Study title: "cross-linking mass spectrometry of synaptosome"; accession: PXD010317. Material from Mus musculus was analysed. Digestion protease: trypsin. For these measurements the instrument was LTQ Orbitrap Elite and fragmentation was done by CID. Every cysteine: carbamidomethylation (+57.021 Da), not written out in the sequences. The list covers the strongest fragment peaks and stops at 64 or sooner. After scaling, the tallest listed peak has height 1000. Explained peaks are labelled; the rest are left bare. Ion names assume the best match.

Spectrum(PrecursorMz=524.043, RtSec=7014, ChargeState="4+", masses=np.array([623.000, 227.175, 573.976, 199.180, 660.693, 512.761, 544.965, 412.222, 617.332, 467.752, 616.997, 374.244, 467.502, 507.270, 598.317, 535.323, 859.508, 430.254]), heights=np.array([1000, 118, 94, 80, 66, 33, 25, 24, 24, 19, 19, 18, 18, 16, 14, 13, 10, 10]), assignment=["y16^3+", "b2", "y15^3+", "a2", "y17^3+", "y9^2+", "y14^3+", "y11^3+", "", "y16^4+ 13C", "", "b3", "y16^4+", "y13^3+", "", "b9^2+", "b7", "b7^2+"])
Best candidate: ILFSIREPIAN[Deamidated]RVFSSSR
Chance of being right: 75%